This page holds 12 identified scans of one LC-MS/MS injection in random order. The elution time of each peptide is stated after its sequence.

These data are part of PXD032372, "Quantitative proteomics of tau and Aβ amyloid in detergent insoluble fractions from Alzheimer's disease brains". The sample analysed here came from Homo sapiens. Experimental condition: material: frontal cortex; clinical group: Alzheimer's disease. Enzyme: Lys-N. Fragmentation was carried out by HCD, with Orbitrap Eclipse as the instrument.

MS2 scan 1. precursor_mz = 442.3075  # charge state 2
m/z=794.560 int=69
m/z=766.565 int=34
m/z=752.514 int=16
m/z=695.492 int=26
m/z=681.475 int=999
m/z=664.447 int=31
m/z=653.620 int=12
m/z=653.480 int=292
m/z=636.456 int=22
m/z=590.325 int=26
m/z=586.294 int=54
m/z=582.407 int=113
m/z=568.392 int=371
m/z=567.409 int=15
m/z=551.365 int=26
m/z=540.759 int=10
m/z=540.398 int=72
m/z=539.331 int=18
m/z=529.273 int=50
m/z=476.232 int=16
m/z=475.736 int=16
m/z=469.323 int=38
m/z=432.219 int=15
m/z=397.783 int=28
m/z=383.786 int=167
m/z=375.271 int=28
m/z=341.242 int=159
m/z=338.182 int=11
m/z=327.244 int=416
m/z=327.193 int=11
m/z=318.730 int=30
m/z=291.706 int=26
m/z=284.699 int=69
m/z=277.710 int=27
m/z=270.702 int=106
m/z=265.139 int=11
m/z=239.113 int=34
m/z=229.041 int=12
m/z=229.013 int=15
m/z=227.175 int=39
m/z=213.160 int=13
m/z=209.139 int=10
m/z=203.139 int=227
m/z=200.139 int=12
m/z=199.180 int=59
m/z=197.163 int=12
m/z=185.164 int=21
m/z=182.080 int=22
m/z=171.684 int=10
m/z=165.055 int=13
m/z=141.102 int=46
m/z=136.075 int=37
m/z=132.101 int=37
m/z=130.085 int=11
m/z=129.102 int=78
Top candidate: KRALVILA (high)
Interpreted peaks: internal LV-CO (185.164); internal IL-CO (199.180); y2 (203.139); internal LV (213.160); internal IL (227.175); b5++ (284.699); b6++ (341.242); b7++ (397.783); b4 (469.323); a5 (540.398); b5-NH3 (551.365); b5 (568.392); a6 (653.480); b6-NH3 (664.447); b6 (681.475); a7 (766.565); b7 (794.560)
Retention time: 43.4 min

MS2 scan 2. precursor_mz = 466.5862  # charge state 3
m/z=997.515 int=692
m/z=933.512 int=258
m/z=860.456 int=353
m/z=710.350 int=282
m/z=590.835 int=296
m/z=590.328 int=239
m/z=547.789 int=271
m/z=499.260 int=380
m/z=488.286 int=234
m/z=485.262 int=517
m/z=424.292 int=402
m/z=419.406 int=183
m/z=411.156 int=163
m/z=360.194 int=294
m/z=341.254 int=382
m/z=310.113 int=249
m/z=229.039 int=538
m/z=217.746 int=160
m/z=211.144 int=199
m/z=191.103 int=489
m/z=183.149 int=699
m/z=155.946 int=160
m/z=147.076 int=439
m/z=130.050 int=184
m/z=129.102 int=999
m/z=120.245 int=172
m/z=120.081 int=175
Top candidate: KVIM[Oxidation]VTGDHPITA (high)
Interpreted peaks: y2 (191.103); b2-NH3 (211.144); internal GDH (310.113); b3 (341.254); internal VIM[Oxidation] (360.194); b4-CH4SO (424.292); b4 (488.286); b9++ (499.260); b10++ (547.789); y7 (710.350); b8 (860.456); b9-CH4SO (933.512); b9 (997.515)
Retention time: 40.8 min

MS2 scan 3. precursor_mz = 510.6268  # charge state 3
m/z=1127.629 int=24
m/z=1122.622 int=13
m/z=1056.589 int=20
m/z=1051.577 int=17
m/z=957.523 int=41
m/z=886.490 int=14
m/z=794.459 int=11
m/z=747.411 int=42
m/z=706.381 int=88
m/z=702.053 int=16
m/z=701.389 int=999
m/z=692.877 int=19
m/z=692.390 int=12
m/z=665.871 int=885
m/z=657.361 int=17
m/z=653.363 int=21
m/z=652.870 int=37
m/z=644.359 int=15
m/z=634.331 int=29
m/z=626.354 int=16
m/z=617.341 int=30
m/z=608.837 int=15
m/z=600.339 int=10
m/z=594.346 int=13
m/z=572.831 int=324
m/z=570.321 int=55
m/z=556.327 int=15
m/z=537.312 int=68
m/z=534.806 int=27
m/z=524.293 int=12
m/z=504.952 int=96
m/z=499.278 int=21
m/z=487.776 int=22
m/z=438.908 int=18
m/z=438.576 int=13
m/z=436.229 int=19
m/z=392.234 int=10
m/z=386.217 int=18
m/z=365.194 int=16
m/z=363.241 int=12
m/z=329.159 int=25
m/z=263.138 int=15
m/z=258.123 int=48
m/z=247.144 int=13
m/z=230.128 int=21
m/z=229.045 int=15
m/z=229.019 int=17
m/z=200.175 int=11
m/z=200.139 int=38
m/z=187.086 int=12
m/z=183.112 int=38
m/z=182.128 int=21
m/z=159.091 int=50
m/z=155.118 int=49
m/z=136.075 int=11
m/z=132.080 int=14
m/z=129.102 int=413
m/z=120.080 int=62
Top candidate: KAWAVARLSQRFP (high)
Interpreted peaks: immonium F (120.080); immonium W (159.091); b2-H2O (182.128); b2-NH3 (183.112); b2 (200.139); internal AW-CO (230.128); internal AW (258.123); y2 (263.138); internal AWA (329.159); b3 (386.217); b7++ (392.234); y8++ (487.776); prec-NH3+++ (504.952); y9++ (537.312); b5 (556.327); y10++ (572.831); y5 (634.331); y11-NH3++ (657.361); y11++ (665.871); y12-H2O++ (692.390); y12-NH3++ (692.877); y12++ (701.389); y6 (747.411); y7-NH3 (886.490); y8-NH3 (957.523); y9-NH3 (1056.589); y10-NH3 (1127.629)
Retention time: 56.1 min

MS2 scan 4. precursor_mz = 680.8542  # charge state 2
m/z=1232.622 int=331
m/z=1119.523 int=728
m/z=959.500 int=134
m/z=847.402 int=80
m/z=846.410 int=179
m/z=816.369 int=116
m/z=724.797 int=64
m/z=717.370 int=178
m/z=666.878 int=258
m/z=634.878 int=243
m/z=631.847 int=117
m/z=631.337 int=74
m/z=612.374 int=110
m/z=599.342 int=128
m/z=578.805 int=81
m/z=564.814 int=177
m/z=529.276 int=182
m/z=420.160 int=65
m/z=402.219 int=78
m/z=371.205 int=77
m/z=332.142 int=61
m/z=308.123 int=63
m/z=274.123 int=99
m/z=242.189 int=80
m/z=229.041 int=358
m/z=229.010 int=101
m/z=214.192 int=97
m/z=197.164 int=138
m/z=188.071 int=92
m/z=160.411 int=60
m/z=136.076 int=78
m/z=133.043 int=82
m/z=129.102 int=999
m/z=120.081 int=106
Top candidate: KIC[Carbamidomethyl]IEQREVW (high)
Interpreted peaks: immonium C(cam) (133.043); a2 (214.192); b2 (242.189); b3 (402.219); b8++ (529.276); b9++ (578.805); y5 (717.370); y6 (846.410); y7 (959.500); y8 (1119.523); y9 (1232.622)
Retention time: 53.3 min

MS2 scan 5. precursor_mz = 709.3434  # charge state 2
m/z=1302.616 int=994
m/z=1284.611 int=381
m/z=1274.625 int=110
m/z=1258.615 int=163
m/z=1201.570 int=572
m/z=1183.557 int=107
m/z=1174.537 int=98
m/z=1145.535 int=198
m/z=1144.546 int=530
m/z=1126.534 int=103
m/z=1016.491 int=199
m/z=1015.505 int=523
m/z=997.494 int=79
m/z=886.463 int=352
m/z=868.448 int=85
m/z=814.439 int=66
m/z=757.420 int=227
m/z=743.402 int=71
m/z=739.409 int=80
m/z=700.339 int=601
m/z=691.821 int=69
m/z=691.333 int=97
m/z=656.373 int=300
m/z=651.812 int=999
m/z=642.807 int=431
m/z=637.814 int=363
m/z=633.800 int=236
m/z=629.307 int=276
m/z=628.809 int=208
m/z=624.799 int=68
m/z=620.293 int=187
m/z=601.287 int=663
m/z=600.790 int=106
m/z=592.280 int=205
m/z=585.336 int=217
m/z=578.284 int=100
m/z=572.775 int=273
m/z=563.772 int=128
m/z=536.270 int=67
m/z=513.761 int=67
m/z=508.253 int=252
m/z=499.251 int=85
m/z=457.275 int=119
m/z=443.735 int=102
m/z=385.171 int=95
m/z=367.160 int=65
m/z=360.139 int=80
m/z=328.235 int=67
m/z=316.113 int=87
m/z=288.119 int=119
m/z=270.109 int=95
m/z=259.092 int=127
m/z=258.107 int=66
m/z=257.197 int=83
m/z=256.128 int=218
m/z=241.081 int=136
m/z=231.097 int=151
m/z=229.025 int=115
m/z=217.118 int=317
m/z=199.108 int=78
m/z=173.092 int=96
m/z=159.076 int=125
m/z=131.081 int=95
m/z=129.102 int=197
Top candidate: KKAEGAATEEEGTP (high)
Interpreted peaks: internal GT-CO (131.081); internal GT (159.076); internal AT (173.092); y2-H2O (199.108); y2 (217.118); internal TE (231.097); internal EE-H2O (241.081); y3-H2O (256.128); b2 (257.197); internal AEG (258.107); internal EE (259.092); internal EGT-H2O (270.109); internal EGT (288.119); internal EEG (316.113); b3 (328.235); internal TEE (360.139); y4-H2O (385.171); b9++ (443.735); b4 (457.275); b10-H2O++ (499.251); b10++ (508.253); b11-H2O++ (563.772); b11++ (572.775); b6 (585.336); b12-H2O++ (592.280); b12++ (601.287); b13-H2O++ (642.807); b13++ (651.812); b7 (656.373); prec-H2O++ (700.339); b8-H2O (739.409); b8 (757.420); b9-H2O (868.448); b9 (886.463); b10-H2O (997.494); b10 (1015.505); b11-H2O (1126.534); b11 (1144.546); b12-H2O (1183.557); b12 (1201.570); a13 (1274.625); b13-H2O (1284.611); b13 (1302.616)
Retention time: 18.6 min

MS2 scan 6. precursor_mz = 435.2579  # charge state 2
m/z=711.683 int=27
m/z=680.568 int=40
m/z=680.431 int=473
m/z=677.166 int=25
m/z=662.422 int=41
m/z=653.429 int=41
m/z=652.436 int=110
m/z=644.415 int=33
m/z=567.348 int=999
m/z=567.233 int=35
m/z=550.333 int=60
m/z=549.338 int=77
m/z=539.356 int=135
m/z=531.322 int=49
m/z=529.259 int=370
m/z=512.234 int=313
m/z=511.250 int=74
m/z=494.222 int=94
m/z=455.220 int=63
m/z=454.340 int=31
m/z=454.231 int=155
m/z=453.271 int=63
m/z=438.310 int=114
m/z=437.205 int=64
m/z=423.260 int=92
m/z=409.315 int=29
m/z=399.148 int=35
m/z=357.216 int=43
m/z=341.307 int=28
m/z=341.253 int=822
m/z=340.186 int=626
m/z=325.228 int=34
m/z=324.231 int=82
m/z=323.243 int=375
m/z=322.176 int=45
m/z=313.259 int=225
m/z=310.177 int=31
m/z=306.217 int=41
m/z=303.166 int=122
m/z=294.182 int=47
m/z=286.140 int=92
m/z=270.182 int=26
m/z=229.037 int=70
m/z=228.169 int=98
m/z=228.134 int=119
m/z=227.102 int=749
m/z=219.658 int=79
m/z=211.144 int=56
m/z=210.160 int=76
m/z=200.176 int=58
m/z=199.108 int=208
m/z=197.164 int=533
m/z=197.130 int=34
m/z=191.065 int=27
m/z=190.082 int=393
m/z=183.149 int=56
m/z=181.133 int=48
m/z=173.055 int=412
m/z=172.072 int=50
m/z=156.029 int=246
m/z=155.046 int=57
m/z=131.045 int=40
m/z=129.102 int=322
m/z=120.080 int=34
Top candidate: KVIPELNG (high)
Interpreted peaks: y2-H2O (172.072); y2-NH3 (173.055); y2 (190.082); internal PE-CO (199.108); a2 (200.176); b2-H2O (210.160); b2-NH3 (211.144); b4++ (219.658); internal PE (227.102); internal LN (228.134); b2 (228.169); y3-NH3 (286.140); y3 (303.166); a3 (313.259); internal IPE-H2O (322.176); b3-H2O (323.243); b3-NH3 (324.231); internal IPE (340.186); b3 (341.253); b4 (438.310); internal IPEL (453.271); internal PELN (454.231); y5-H2O (511.250); y5-NH3 (512.234); y5 (529.259); a5 (539.356); b5-H2O (549.338); b5 (567.348); a6 (652.436); b6-H2O (662.422); b6 (680.431)
Retention time: 45.0 min

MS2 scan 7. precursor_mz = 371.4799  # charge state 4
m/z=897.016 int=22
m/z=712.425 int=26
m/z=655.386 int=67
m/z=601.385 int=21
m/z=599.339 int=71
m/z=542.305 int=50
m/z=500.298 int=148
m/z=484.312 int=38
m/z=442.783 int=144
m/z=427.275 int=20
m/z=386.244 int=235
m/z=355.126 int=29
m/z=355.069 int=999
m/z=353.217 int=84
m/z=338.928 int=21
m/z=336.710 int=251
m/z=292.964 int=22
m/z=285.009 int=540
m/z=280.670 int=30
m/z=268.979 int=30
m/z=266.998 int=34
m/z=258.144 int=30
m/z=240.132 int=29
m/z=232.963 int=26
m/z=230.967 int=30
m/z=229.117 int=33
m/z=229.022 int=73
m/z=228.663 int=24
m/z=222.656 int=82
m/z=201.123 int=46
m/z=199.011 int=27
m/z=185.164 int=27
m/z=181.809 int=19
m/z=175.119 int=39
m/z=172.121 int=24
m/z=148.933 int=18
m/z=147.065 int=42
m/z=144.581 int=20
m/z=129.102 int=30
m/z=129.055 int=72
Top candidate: KEIIDLVLDRIR (high)
Interpreted peaks: y1 (175.119); y3++ (222.656); b2-H2O (240.132); b2 (258.144); y5++ (336.710); b3-H2O (353.217); y6++ (386.244); y3-NH3 (427.275); y7++ (442.783); b4 (484.312); y8++ (500.298); y4-NH3 (542.305); b5 (599.339); y5-NH3 (655.386); b6 (712.425)
Retention time: 83.1 min

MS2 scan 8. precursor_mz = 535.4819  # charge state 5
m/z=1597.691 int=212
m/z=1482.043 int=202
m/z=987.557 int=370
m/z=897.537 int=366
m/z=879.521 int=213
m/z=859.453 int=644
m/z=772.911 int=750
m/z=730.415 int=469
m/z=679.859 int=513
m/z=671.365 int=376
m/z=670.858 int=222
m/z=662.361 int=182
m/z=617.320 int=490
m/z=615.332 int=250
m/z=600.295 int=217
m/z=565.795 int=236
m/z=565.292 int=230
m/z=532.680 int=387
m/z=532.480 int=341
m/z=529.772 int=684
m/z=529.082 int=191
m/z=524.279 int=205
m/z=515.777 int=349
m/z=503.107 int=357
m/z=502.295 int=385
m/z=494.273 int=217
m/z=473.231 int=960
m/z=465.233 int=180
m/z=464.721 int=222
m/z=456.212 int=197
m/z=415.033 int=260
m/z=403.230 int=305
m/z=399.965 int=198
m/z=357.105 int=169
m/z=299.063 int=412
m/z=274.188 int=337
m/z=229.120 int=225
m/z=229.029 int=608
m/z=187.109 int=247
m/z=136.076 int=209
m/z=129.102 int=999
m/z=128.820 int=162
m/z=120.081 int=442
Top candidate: KDRMVNSNLASVEELKEIDVEVR (high)
Interpreted peaks: internal SV (187.109); internal VE (229.120); y2 (274.188); y3 (403.230); b8-NH3++ (464.721); b8++ (473.231); y8++ (494.273); y4 (502.295); b9++ (529.772); b10++ (565.292); b10++ iso1 (565.795); y5-NH3 (600.295); y10++ (615.332); y5 (617.320); y11-H2O++ (670.858); y11++ (679.859); y6 (730.415); y13++ (772.911); y7 (859.453); y8 (987.557)
Retention time: 71.6 min

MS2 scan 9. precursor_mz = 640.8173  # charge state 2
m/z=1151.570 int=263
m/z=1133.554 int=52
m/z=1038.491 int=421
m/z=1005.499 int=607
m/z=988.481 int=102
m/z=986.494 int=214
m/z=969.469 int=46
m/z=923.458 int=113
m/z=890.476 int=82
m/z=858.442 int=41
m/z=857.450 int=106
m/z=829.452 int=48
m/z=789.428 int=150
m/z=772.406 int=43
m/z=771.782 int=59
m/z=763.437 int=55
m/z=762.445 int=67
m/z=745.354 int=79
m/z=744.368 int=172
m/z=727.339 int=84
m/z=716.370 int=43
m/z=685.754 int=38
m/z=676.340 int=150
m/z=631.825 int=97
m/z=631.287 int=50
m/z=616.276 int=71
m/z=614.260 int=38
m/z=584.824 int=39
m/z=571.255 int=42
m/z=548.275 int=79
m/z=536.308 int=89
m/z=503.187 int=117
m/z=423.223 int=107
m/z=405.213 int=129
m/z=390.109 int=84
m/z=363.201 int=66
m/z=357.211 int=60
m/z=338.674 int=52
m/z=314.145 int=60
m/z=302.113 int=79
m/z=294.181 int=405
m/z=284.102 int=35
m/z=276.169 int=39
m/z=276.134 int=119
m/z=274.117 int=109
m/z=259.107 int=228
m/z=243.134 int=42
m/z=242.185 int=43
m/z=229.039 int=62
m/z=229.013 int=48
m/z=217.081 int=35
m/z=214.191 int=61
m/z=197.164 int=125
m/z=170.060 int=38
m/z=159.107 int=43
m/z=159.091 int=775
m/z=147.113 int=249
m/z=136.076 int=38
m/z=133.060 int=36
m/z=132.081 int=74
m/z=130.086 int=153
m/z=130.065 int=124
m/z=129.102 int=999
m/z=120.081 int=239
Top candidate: KAYGQQLTDWA (high)
Interpreted peaks: immonium Y (136.076); immonium W (159.091); y2 (276.134); internal GQQ (314.145); b6++ (338.674); b3 (363.201); b5 (548.275); b6 (676.340); b7-NH3 (772.406); b7 (789.428); b8 (890.476); b9-NH3 (988.481); b9 (1005.499)
Probable second peptide in the scan: KIDC[Carbamidomethyl]NLLEFK [z=2] - y1 (147.113); b2 (242.185); y2 (294.181); b3 (357.211); y3 (423.223); y4 (536.308); b5 (631.287); b6 (744.368); y6 (763.437); b7 (857.450); b8 (986.494); y8 (1038.491); y9 (1151.570)
Retention time: 61.8 min

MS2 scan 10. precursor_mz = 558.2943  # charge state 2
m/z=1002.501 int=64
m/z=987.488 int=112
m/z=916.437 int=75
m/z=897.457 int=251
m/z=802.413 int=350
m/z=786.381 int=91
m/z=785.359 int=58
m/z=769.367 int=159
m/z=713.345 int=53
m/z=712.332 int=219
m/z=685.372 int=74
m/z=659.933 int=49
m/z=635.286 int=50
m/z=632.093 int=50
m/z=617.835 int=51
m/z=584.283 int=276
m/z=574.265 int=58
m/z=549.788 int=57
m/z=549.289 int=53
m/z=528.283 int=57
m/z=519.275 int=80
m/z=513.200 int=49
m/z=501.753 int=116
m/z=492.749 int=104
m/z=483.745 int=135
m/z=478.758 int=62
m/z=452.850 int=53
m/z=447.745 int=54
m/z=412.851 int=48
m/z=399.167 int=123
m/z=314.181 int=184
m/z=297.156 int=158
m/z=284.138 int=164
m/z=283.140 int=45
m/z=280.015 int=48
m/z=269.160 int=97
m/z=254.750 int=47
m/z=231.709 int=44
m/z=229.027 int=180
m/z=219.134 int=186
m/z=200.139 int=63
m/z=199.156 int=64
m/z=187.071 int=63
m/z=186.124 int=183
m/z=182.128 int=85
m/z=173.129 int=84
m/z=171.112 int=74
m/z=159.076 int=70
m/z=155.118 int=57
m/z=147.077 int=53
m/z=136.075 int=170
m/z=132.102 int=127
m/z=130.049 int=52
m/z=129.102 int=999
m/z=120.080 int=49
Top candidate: KANPWDGKSL (high)
Interpreted peaks: y1 (132.102); b2-H2O (182.128); b2 (200.139); y2 (219.134); internal ANP (283.140); b3-NH3 (297.156); b3 (314.181); internal PWD (399.167); b9-H2O++ (483.745); b9++ (492.749); y5 (519.275); prec-H2O++ (549.289); prec-NH3++ (549.788); internal PWDGK (584.283); b6 (712.332); b7 (769.367); y7 (802.413); b8 (897.457); y9 (987.488)
Retention time: 37.9 min

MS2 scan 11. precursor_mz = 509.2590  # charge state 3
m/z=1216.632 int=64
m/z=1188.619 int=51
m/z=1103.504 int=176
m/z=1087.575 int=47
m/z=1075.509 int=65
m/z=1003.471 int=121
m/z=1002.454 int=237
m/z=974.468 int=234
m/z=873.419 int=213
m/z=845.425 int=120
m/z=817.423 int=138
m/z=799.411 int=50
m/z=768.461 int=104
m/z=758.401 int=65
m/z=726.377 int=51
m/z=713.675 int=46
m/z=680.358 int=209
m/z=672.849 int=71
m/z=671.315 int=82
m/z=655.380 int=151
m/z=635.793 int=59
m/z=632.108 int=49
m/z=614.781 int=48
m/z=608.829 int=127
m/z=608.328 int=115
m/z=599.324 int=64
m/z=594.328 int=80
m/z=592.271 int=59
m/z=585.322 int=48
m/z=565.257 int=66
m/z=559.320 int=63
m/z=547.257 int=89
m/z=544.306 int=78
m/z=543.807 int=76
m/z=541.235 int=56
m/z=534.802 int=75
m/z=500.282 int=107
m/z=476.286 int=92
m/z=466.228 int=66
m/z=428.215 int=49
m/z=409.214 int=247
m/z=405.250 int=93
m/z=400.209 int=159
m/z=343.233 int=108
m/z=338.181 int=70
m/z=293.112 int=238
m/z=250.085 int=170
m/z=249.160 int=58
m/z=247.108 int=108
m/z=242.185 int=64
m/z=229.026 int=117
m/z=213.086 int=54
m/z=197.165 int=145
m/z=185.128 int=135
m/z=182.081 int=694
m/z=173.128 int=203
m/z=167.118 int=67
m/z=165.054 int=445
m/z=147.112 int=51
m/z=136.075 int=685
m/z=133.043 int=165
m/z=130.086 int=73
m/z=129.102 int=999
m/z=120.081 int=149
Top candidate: KITPGARGAFSEEY (high)
Interpreted peaks: immonium F (120.081); immonium Y (136.075); y1 (182.081); b2 (242.185); b5++ (249.160); y2-H2O (293.112); b3 (343.233); b10++ (500.282); b11-H2O++ (534.802); b11++ (543.807); b11++ iso1 (544.306); y11++ (592.271); b12-H2O++ (599.324); b12++ (608.328); b12++ iso1 (608.829); b13++ (672.849)
Retention time: 43.2 min

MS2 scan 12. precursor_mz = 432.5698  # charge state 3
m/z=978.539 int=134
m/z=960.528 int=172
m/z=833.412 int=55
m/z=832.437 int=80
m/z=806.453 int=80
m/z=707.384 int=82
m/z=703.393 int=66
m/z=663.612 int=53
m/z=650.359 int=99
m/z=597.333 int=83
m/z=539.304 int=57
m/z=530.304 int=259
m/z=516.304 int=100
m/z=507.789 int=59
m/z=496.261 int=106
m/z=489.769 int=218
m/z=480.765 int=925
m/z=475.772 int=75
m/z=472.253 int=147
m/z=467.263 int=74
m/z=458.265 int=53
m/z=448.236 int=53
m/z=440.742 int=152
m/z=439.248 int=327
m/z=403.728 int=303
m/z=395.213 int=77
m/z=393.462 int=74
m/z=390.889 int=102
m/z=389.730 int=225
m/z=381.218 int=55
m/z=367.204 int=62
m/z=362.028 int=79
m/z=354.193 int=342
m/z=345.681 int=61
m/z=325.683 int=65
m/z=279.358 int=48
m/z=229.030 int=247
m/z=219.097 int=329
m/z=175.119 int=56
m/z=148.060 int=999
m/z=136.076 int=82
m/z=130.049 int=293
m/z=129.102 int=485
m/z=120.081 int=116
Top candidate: KEGVVHGVATVAE (high)
Interpreted peaks: y1-H2O (130.049); y1 (148.060); y2 (219.097); b6++ (325.683); b7-NH3++ (345.681); b7++ (354.193); b8-NH3++ (395.213); b8++ (403.728); b9++ (439.248); b10-H2O++ (480.765); b10++ (489.769); b11-H2O++ (530.304); b11++ (539.304); b6 (650.359); b7 (707.384); b8 (806.453); b10-H2O (960.528); b10 (978.539)
Retention time: 32.5 min